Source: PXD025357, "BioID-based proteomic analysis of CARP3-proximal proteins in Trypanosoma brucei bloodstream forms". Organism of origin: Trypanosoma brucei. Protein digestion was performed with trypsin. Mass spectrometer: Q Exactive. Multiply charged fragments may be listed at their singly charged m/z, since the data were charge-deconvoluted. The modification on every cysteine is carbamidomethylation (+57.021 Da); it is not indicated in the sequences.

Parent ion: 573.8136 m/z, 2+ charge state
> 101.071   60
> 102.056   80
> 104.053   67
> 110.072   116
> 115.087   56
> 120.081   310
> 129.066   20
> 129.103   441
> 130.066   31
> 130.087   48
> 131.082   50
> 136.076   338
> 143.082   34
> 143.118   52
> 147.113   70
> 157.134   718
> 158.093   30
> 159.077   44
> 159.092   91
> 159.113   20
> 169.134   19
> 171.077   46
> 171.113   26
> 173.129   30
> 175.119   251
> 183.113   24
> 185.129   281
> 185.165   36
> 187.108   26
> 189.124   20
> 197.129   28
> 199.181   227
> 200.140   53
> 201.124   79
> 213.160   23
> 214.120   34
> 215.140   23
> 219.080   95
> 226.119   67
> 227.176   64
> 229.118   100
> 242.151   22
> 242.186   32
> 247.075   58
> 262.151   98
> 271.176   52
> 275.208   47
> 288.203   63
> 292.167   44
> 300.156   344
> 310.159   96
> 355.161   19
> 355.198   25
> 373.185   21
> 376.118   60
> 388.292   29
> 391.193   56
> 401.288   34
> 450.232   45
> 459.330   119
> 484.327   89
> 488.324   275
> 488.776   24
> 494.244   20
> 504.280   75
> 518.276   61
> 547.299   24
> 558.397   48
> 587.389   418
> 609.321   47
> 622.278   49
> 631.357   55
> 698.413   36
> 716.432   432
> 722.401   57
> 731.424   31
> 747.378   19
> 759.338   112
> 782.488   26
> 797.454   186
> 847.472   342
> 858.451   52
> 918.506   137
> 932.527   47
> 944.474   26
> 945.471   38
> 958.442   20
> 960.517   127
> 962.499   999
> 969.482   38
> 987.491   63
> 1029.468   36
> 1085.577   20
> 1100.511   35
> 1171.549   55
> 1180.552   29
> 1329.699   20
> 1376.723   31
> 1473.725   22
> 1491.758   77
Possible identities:
  ALDMEVSILR, 0.99
PTMs: none | Chemical formula: C49H87N13O16S | Calculated mass: 1145.6114 Da | Explained intensity: 53% | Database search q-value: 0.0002 | Source protein: non-specific serine/threonine protein kinase (25N14.205, Q586J4) | Organism: Trypanosoma brucei | Measured neutral mass: 1145.613 Da | Order not fixed by the main ion series: A1-L2
Ion assignments: 102.056 = imm(E); 104.053 = imm(M); 157.134 = a2; 158.093 = y1-17; 159.113 = VS-28 internal; 173.129 = SI-28 internal; 175.119 = y1; 183.113 = SI-18 internal; 185.129 = b2; 187.108 = VS internal; 199.181 = IL-28 internal; 201.124 = SI internal; 219.080 = DM-28 internal; 227.176 = IL internal; 229.118 = LD internal; 247.075 = DM internal; 271.176 = y2-17; 288.203 = y2; 300.156 = b3; 376.118 = DME internal; 401.288 = y3; 488.324 = y4; 587.389 = y5; 716.432 = y6; 847.472 = y7; 945.471 = y8-17; 962.499 = y8